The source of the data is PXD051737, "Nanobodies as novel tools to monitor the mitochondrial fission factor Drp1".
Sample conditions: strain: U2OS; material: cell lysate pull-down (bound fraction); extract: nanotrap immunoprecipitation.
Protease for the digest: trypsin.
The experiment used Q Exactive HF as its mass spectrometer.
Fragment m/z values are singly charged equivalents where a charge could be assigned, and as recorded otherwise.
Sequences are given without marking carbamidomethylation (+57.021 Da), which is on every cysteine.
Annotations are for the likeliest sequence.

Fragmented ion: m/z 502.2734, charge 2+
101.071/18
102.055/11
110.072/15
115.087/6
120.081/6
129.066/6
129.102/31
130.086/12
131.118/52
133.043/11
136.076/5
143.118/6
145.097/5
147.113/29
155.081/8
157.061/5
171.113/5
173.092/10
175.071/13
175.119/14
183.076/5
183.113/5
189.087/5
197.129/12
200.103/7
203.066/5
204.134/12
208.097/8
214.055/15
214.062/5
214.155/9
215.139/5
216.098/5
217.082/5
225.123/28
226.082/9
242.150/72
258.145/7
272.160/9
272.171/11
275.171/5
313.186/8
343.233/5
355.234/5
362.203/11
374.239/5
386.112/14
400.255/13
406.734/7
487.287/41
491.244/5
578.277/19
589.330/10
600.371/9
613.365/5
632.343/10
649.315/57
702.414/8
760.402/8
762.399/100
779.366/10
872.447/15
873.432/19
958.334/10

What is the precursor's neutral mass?
1002.532 Da, from (m/z − 1.00728) × 2.

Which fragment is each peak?
* 147.113 = y1 +K
* 275.171 = y2 +Q
* 362.203 = y3 +S
* 491.244 = y4 +E
* 578.277 = y5 +S
* 649.315 = y6 +A
* 762.399 = y7 +I
* 242.150 = b2 +LQ
* 355.234 = b3 +I
* 129.102 = y1-H2O
* 130.086 = y1-NH3
* 258.145 = y2-NH3
* 872.447 = y8-H2O
* 873.432 = y8-NH3
* 225.123 = b2-NH3
* 214.155 = a2
* 189.087 = internal-SE-CO
* 216.098 = internal-SQ
* 217.082 = internal-SE
* 272.160 = internal-IAS
* 313.186 = internal-QIA
* 101.071 = imm Q
* 102.055 = imm E

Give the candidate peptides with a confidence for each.
#1 LQIASESQK [99%]